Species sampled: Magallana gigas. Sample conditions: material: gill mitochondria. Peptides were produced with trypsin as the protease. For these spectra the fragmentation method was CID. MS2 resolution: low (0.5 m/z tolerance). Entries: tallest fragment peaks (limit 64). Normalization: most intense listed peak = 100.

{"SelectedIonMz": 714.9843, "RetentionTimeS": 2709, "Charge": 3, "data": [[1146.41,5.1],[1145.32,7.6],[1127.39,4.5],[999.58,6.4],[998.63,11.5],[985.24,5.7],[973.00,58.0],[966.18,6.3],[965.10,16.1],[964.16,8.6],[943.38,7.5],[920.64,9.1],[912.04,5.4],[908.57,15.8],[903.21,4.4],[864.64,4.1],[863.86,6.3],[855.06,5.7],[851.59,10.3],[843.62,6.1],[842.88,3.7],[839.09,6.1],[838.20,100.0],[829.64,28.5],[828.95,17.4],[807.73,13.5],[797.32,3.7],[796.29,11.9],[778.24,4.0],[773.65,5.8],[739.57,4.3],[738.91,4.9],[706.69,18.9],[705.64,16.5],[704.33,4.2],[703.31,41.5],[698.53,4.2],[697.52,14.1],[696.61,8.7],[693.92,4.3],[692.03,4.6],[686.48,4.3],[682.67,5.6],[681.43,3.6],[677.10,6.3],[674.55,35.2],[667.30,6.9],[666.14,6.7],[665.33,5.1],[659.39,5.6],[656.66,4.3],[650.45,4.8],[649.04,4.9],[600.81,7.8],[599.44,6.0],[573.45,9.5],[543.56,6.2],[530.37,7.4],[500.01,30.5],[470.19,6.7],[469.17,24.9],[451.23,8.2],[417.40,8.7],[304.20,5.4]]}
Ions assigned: 417.40 y3, 530.37 y4, 659.39 y5, 998.63 y8, 500.01 y8²⁺, 543.56 y9²⁺, 600.81 y10²⁺, 674.55 y11²⁺, 738.91 y12²⁺, 838.20 y14²⁺, 469.17 b4, 667.30 b6, 796.29 b7, 943.38 b8, 1145.32 b10, 573.45 b10²⁺, 807.73 b14²⁺, 863.86 b15²⁺, 920.64 b16²⁺, 828.95 y14-H2O²⁺, 451.23 b4-H2O or y7²⁺, 470.19 b4 M+1, 797.32 b7 M+1, 999.58 y8 M+1, 1146.41 b10 M+1
Putative IDs:
1) ASYM(ox)PTEM(ox)DSPQNEILER (secure, 99%)
Mods: oxidation on M4 and oxidation on M8; Theoretical neutral mass: 2141.9245 Da; Precursor mass error: +3.0 ppm; Intensity explained: 49%; Cleavages seen: 10 of 17; Measured neutral mass: 2141.931 Da